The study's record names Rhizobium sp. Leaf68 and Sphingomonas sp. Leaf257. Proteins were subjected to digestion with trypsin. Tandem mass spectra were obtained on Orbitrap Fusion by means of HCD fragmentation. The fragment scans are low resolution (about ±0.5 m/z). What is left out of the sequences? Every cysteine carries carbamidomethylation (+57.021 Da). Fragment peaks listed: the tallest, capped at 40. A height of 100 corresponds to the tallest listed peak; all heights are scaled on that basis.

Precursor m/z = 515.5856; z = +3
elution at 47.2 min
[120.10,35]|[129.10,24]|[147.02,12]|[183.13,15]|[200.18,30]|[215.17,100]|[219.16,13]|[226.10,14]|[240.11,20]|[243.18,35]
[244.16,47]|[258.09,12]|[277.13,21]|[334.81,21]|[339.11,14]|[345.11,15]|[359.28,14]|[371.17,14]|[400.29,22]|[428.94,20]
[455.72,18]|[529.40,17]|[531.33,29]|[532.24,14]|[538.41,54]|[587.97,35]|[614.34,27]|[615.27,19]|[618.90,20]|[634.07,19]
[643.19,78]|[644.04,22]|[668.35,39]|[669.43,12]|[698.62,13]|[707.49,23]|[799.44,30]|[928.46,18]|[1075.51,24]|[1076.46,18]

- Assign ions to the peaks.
  147.02 y1 +K
244.16 y2 +P
345.11 y3 +T
531.33 y5 +GE
668.35 y6 +H
334.81 y6^2+
799.44 y7 +M
400.29 y7^2+
928.46 y8 +E
1075.51 y9 +F
538.41 y9^2+
359.28 y9^3+
587.97 y10^2+ +V
243.18 b2 +LE
371.17 b3 +Q
129.10 y1-H2O
455.72 y8-H2O^2+
529.40 y9-H2O^2+
707.49 y12-H2O^2+
215.17 a2
226.10 y2-H2O or b2-NH3
120.10 immonium F
669.43 y6 M+1
1076.46 y9 M+1

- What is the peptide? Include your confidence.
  {"LEQVFEMHGETPK": "secure, 99%"}

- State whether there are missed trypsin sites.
  Zero missed sites.